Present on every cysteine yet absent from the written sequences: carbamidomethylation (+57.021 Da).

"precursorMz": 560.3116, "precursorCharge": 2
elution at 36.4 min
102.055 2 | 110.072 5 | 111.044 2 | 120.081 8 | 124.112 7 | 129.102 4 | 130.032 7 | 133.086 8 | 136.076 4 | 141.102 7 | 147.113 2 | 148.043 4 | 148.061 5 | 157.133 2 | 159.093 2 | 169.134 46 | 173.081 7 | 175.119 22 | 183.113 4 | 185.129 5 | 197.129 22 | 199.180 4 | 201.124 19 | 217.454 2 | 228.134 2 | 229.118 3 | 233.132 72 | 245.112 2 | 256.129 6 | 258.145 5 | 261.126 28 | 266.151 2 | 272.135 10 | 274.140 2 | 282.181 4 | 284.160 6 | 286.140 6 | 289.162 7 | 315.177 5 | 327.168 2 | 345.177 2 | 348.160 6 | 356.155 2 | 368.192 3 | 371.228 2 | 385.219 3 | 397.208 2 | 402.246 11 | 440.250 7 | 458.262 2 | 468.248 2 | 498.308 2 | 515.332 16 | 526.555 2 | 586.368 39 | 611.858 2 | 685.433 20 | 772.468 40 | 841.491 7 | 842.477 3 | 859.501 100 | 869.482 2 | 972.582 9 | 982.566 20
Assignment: M[+15.9949]LSSVALINR
Reliability: 99%
PTMs: oxidation on M1
Formula: C47H86N14O15S
Calculated monoisotopic mass: 1118.6118 Da
Precursor error: -2.8 ppm
Bonds covered: 9 of 9
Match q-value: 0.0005
Protein match: Ras GTPase-activating-like protein IQGAP1 (Iqgap1, Q9JKF1)
Position in protein: 456-465
Species: Mus musculus
Peptide ends: one end was not made by the enzyme
Order taken from the database: none
Fragment annotation: [(859.501, "y8"), (233.132, "a2"), (772.468, "y7"), (586.368, "y5"), (261.126, "b2"), (197.129, "b2-CH4SO"), (175.119, "y1"), (685.433, "y6"), (201.124, "int(LS)"), (515.332, "y4"), (402.246, "y3"), (272.135, "y2-NH3"), (972.582, "y9"), (289.162, "y2"), (841.491, "y8-H2O"), (348.160, "b3"), (284.160, "b3-CH4SO"), (256.129, "int(SSV-H2O)"), (185.129, "int(AL)"), (258.145, "int(SVA)"), (183.113, "int(LS-H2O)"), (842.477, "y8-NH3"), (385.219, "y3-NH3"), (274.140, "int(SSV)"), (228.134, "int(IN)"), (157.133, "int(AL-CO)"), (345.177, "int(SSVA)"), (498.308, "y4-NH3"), (371.228, "int(SVAL)")]

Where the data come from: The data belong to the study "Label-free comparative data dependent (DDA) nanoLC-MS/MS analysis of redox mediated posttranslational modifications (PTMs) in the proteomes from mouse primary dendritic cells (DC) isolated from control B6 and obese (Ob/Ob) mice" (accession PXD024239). Sample species: Mus musculus. The study asks whether obesity and type 2 diabetes-like metabolic conditions increase glycation, glycoxidation and carbonylation of proteins in antigen presenting cells. Dendritic cells were isolated from leptin-deficient Ob/Ob mice and age-matched C57BL/6 controls in biological triplicates, and label-free bottom-up proteomics mapped redox-mediated post-translational modifications. Cleaved with trypsin. The experiment used Q Exactive HF as its mass spectrometer.